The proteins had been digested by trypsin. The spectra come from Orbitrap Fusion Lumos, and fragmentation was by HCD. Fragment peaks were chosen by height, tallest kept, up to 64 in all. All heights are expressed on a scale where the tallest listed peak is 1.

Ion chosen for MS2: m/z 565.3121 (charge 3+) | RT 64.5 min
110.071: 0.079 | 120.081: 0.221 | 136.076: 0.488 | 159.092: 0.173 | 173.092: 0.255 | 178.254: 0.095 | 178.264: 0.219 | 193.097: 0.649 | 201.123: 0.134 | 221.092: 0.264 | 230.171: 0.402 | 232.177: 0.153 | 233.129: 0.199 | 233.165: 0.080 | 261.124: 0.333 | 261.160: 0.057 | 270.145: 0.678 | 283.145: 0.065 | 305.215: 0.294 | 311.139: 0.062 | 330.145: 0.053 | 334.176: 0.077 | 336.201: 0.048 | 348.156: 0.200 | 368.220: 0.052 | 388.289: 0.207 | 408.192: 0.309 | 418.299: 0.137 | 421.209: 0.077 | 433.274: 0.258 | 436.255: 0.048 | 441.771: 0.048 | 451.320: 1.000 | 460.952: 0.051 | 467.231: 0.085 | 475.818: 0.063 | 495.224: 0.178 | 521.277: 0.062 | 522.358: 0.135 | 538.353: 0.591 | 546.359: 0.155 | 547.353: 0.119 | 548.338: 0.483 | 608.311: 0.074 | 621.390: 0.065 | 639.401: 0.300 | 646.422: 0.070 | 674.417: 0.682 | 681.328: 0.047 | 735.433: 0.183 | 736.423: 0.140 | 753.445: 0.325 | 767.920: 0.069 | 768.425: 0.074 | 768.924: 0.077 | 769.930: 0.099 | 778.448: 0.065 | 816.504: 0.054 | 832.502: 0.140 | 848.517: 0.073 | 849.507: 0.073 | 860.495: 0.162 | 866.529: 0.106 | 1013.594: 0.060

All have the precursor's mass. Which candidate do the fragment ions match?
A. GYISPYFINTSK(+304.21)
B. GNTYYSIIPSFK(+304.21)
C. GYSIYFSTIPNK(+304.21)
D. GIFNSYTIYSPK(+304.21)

Choose A, GYISPYFINTSK(+304.21). Totals of matched b and y ions: 10 for A, 2 for B, 3 for C and 1 for D.

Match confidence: 0.99
What each peak is:
120.08: immonium F
136.08: immonium Y
193.10: a2
221.09: b2
305.22: intact tag
330.15: internal SPY-H2O
334.18: b3
348.16: internal SPY
368.22: y4-H2O^2+
408.19: internal PYF
421.21: b4
451.32: y1
495.22: internal SPYF
521.28: internal PYFI
538.35: y2
621.39: y3-H2O
639.40: y3
681.33: b6
735.43: y4-H2O
736.42: y4-NH3
753.45: y4
848.52: y5-H2O
849.51: y5-NH3
866.53: y5
1013.59: y6